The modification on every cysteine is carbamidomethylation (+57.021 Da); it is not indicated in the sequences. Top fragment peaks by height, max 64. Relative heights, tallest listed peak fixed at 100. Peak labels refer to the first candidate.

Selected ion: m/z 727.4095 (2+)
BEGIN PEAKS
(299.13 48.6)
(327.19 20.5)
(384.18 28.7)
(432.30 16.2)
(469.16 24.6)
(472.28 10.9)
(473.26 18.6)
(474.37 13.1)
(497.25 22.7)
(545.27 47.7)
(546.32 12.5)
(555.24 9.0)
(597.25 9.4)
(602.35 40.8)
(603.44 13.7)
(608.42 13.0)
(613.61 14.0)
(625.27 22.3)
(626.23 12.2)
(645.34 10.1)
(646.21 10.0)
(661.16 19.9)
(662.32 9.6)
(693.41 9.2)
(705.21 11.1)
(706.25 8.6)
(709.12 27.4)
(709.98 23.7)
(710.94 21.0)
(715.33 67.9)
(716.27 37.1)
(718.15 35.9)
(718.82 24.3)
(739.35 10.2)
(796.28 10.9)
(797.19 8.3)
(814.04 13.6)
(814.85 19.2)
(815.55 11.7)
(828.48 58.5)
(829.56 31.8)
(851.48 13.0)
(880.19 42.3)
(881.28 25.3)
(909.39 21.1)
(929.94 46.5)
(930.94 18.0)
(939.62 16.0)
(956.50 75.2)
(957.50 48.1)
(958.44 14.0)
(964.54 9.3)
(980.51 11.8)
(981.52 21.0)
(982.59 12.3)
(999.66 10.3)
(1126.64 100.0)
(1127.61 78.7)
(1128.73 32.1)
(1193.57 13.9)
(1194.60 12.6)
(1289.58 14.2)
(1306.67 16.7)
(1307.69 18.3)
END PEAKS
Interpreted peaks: y4+ 472.28, y6+ 715.33, y7+ 828.48, y10+ 1127.61, b3+ 327.19, b7+ 739.35, b6-H2O+ 608.42, b8-NH3+ 851.48, b9-H2O+ 964.54, a3+ 299.13, precursor-H2O++ 718.15, y6+ isotope 716.27, y7+ isotope 829.56, y10+ isotope 1128.73
Peptide call: ARVIEGIENLPSR (leaning, 75%); alternatively ARVIGEIENLPSR (doubtful, 15%)
The peaks leave doubt about the order of one residue pair.

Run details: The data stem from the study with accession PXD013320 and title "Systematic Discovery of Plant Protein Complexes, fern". Sample origin: Ceratopteris richardii. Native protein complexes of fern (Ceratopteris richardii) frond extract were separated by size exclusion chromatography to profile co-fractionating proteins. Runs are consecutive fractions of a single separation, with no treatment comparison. Recorded for this sample: run type: fraction series; material: frond extract; extract: native extract, size exclusion chromatography. Cleaved with trypsin. Acquisition was done on Orbitrap Fusion. Fragment masses are of low resolution, good to about 0.5 m/z.